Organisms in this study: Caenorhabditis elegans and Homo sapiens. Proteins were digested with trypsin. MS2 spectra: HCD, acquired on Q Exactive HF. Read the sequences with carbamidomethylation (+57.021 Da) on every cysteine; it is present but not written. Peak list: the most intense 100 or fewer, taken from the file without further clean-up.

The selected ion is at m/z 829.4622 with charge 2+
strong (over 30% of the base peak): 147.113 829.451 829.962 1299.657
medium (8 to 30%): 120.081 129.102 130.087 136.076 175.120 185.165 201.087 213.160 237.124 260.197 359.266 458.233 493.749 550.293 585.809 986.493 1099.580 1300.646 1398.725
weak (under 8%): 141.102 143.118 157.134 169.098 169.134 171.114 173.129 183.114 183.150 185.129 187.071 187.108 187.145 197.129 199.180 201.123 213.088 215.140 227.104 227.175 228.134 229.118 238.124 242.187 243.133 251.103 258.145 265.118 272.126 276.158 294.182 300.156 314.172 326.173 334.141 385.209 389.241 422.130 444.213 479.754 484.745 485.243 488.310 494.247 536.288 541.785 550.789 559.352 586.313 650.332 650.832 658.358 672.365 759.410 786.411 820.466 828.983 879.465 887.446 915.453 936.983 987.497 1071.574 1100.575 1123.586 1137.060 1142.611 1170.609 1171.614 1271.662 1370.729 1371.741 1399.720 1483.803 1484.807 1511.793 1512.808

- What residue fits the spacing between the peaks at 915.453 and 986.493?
  The observed gap, 71.040, agrees with the residue mass of alanine (A), 71.037.

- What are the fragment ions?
  147.113: y1 +K
260.197: y2 +L
359.266: y3 +V
488.310: y4 +E
559.352: y5 +A
658.358: y12²⁺
187.108: b2 +VS
672.365: b6
786.411: b7 +N
915.453: b8 +E
458.233: b8²⁺
986.493: b9 +A
493.749: b9²⁺
1099.580: b10 +I
550.293: b10²⁺
1170.609: b11 +A
585.809: b11²⁺
1299.657: b12 +E
650.332: b12²⁺
1398.725: b13 +V
129.102: y1-H2O
130.087: y1-NH3
242.187: y2-H2O
169.098: b2-H2O
484.745: b9-H2O²⁺
1071.574: a10
1142.611: a11
1271.662: a12
1370.729: a13
157.134: AI-CO internal
173.129: SL-CO internal
183.114: SL-H2O internal
185.129: AI internal
185.165: VL-CO internal
201.087: EA internal
201.123: SL internal
213.160: VL internal
228.134: LN internal
229.118: EV internal
300.156: AEV internal
314.172: EAI internal
385.209: EAIA internal
444.213: ESLN internal
485.243: b9-H2O²⁺ 13C
494.247: b9²⁺ 13C
550.789: b10²⁺ 13C
586.313: b11²⁺ 13C
650.832: b12²⁺ 13C
987.497: b9 13C
1100.575: b10 13C
1171.614: b11 13C
1371.741: a13 13C
1399.720: b13 13C

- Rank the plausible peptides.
  VSRESLNEAIAEVLK (very high)